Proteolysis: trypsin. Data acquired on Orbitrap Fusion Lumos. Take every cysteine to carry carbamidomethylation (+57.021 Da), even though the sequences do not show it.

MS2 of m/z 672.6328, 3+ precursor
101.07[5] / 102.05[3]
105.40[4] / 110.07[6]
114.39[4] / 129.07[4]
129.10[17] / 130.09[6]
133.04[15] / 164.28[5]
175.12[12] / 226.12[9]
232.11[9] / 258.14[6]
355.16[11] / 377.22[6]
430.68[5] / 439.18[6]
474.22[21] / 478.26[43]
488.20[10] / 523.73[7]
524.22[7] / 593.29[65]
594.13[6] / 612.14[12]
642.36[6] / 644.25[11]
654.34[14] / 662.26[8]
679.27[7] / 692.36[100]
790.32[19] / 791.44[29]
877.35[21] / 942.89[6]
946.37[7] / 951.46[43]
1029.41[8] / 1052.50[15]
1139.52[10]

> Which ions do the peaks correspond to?
mz,ion
175.12,y(1)
377.22,y(3)
478.26,y(4)
593.29,y(5)
692.36,y(6)
791.44,y(7)
951.46,y(8)
1052.50,y(9)
1139.52,y(10)
258.14,b(2)
488.20,b(4)
662.26,b(6)
790.32,b(7)
877.35,b(8)
439.18,b(8)^2
355.16,b(3)-H2O
644.25,b(6)-H2O
430.68,b(8)-NH3^2
946.37,b(9)-H2O
524.22,b(10)-H2O^2
101.07,imm(Q)
102.05,imm(E)
133.04,imm(C(cam))

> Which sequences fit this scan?
#1 KEDDSSQSSTCVVDTTTR	0.99